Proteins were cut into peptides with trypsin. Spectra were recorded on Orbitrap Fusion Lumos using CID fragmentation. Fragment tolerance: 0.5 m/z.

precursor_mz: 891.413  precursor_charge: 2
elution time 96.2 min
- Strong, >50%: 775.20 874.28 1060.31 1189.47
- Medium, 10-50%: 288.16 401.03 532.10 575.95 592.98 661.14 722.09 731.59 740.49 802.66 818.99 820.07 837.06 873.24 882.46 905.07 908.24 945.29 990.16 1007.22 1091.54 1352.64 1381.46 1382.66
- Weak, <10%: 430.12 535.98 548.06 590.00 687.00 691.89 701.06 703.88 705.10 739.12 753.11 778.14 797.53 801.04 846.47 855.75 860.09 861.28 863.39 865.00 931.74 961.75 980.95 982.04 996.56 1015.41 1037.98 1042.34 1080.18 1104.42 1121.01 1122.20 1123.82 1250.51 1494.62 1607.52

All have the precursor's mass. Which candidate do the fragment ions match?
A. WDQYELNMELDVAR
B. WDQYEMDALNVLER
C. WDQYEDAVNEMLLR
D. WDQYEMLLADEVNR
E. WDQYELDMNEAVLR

C fits best. The number of matched b and y ions is 9 for A, 8 for B, 22 for C, 8 for D and 11 for E.

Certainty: confident, 99%
Annotated peaks:
| m/z | ion |
|---|---|
| 775.20 | y6 |
| 1060.31 | y9 |
| 1189.47 | y10 |
| 874.28 | y7 |
| 945.29 | y8 |
| 1352.64 | y11 |
| 1007.22 | b8 |
| 882.46 | prec-H2O++ |
| 532.10 | y4 |
| 722.09 | b5 |
| 661.14 | y5 |
| 837.06 | b6 |
| 818.99 | b6-H2O |
| 401.03 | y3 |
| 1381.46 | b11 |
| 990.16 | b8-NH3 |
| 592.98 | b4 |
| 908.24 | b7 |
| 575.95 | b4-NH3 |
| 1607.52 | b13 |
| 430.12 | b3 |
| 1042.34 | y9-H2O |